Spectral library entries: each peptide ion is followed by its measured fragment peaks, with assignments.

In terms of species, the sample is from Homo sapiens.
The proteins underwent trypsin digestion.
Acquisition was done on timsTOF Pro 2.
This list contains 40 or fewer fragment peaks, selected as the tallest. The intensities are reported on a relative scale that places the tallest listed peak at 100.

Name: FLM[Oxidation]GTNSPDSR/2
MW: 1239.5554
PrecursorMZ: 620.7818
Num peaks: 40
262.137 12
297.111 6
408.192 13 b3
420.154 6 int M[Oxidation]GTN
474.233 33 y4
481.699 11 y9-H2O++
482.188 14 y9-NH3++
490.711 18 y9++
538.264 16
547.249 19 y10++
550.796 9
561.260 28 y5
591.303 7
675.315 16 y6
722.339 18
758.373 12
767.336 8 b7
776.351 26 y7
815.365 9 y8-H2O
833.371 100 y8
843.349 7
879.427 8
899.406 13
915.421 8 b9-CH4SO
916.409 35 y9-CH4SO
963.392 12 y9-NH3
965.412 8
980.411 69 y9
983.434 7
1002.554 6
1010.451 8
1047.519 15
1093.488 8 y10
1176.566 37
1178.566 9
1223.548 12
1232.174 7
1240.526 12
1240.646 15
1410.648 8
Reliability: 0.99

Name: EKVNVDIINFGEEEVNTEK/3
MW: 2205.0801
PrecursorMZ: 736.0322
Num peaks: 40
480.243 11
491.245 13 y4
553.309 17
590.312 31 y5
648.295 12 y11++
680.333 12
685.337 28 b6
719.360 26 y6
730.695 11
759.329 12
780.431 24 b7-H2O
782.880 11
798.430 72 b7
809.393 13
818.415 10
848.397 51 y7
850.415 24
878.431 15
894.524 18
905.430 10
911.512 27 b8
920.496 16
942.523 9
977.435 26 y8
980.523 9
1017.454 13
1025.556 63 b9
1034.468 100 y9
1115.545 18
1172.638 17 b10
1181.518 17 y10
1277.525 22
1295.567 30 y11
1358.669 10 b12
1684.870 21
1745.193 14
1784.922 15
1863.951 12
2205.151 20
3918.700 11
Reliability: 0.99